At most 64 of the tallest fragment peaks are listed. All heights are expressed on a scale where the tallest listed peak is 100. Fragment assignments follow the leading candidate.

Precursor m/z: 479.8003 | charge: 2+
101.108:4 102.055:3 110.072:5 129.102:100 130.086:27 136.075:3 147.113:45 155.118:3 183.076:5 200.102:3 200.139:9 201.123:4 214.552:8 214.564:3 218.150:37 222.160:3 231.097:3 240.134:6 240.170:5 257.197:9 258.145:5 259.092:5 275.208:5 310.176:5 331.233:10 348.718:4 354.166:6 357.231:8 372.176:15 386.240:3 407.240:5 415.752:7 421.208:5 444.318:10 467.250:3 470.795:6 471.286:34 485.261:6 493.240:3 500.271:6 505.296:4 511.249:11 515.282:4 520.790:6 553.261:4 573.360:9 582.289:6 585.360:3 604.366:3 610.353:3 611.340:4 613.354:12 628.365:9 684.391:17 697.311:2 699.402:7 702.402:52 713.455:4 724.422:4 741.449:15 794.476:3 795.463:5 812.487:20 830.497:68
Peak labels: 147.113 [y1+ +K] | 218.150 [y2+ +A] | 331.233 [y3+ +L] | 444.318 [y4+ +L] | 573.360 [y5+ +E] | 702.402 [y6+ +E] | 830.497 [y7+ +K] | 415.752 [y7++] | 257.197 [b2+ +KK] | 386.240 [b3+ +E] | 515.282 [b4+ +E] | 258.145 [b4++] | 628.365 [b5+ +L] | 741.449 [b6+ +L] | 812.487 [b7+ +A] | 129.102 [y1-H2O+] | 130.086 [y1-NH3+] | 200.139 [y2-H2O+] | 201.123 [y2-NH3+] | 684.391 [y6-H2O+] | 407.240 [y7-NH3++] | 240.170 [b2-NH3+] | 610.353 [b5-H2O+] | 611.340 [b5-NH3+] | 724.422 [b6-NH3+] | 794.476 [b7-H2O+] | 795.463 [b7-NH3+] | 101.108 [a1+] | 713.455 [a6+] | 470.795 [parent-H2O++] | 471.286 [parent-NH3++] | 231.097 [internal EE-CO] | 259.092 [internal EE] | 354.166 [internal EEL-H2O] | 372.176 [internal EEL] | 485.261 [internal EELL] | 500.271 [internal KEEL] | 102.055 [immonium E]
Shortlist:
  KKEELLAK 99%
PTMs: none; Elemental formula: C43H79N11O13; Theoretical neutral mass: 957.5859 Da; Error: +0.2 ppm; Backbone bonds with an ion: 7 of 7; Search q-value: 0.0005

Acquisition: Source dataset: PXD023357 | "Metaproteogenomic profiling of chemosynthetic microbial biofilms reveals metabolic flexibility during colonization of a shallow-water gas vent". The proteins were cleaved with trypsin.